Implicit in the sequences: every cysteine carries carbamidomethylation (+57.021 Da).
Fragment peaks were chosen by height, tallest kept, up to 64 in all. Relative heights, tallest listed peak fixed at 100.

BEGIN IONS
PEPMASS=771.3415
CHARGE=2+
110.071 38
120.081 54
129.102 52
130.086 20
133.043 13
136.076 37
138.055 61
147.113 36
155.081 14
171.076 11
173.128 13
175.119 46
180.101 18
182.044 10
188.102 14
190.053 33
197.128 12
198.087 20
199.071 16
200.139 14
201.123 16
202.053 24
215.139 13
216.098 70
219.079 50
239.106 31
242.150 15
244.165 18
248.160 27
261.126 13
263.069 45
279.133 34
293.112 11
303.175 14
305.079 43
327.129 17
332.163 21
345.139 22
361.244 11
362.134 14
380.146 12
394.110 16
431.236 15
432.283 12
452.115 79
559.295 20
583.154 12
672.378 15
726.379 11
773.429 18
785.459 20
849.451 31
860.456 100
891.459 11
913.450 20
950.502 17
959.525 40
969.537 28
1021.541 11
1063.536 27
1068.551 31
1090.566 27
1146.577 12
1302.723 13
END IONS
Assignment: [+42.0106]-M[+15.9949]DM[+15.9949]MVSTLQQQR
Match confidence: 0.99
Modified residues: acetylation on the N-terminus, oxidation on M1 and oxidation on M3
Chemical formula: C60H104N18O23S3
Theoretical neutral mass: 1540.6684 Da
Precursor error: +0.0 ppm
Explained intensity: 29%
Cleavages seen: 11 of 11
Observed mass: 1540.668 Da
Order not shown by the fragments: none
Explained peaks: y1 at 175.119, b1 at 190.053, y2 at 303.175, b2 at 305.079, int. DM[+15.9949]M at 394.110, y3 at 431.236, b3 at 452.115, y4 at 559.295, b4 at 583.154, y5 at 672.378, y6 at 773.429, y7 at 860.456, y8 at 959.525, y9 at 1090.566

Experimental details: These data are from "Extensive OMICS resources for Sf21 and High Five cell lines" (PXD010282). Species in the dataset: Spodoptera frugiperda and Trichoplusia ni. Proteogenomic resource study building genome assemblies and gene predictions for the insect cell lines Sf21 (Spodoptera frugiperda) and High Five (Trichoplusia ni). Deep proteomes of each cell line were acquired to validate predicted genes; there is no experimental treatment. The sample: strain: Sf21; material: cells; extract: tryptic peptides, high pH reversed-phase prefractionated; method: MaxQuant Andromeda peak list, HCD FTMS. The digest was prepared with trypsin. Where isotope peaks gave a fragment's charge, it was converted to its singly charged m/z.